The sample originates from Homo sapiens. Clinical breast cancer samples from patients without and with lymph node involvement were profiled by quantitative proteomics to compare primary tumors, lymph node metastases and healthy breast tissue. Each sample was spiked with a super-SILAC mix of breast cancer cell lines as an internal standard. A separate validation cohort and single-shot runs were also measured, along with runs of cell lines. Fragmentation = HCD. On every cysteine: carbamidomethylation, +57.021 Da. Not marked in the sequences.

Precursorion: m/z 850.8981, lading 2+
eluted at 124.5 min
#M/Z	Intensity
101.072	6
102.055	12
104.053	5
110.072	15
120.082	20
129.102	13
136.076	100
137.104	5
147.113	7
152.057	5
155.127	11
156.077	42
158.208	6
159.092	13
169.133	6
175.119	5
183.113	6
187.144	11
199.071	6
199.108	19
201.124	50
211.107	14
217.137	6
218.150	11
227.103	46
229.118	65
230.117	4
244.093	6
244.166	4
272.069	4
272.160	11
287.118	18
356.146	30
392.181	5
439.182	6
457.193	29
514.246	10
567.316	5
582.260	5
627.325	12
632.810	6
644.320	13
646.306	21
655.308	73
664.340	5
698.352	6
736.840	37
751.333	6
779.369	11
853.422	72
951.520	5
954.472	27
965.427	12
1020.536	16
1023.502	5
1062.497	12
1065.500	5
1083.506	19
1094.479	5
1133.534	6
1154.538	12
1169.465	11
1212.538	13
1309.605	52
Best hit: EVYPEETPELGAVMH
Conf.: 0.99
Modifications: none
Calculated mass: 1699.7763 Da
Error: +3.1 ppm
Protein match: Glycosaminoglycan xylosylkinase (FAM20B, O75063)
Residues: 75-89
Species: Homo sapiens
Order not fixed by the main ion series: E1-V2, P4-E5, P8-E9, G11-V13
Ion assignments: 136.08 -> imm. Y; 655.31 -> y12++; 853.42 -> y8; 229.12 -> b2; 1309.61 -> y12; 201.12 -> a2; 227.10 -> internal PE; 156.08 -> y1; 736.84 -> y13++; 356.15 -> internal PEE; 457.19 -> internal PEET; 954.47 -> y9; 646.31 -> y12-H2O++; 199.11 -> internal TP; 1083.51 -> y10; 287.12 -> y2; 110.07 -> imm. H; 211.11 -> b2-H2O; 102.06 -> a1; 627.33 -> y6; 514.25 -> y5; 104.05 -> imm. M; 1065.50 -> y10-H2O; 567.32 -> internal PELGAV; 392.18 -> b3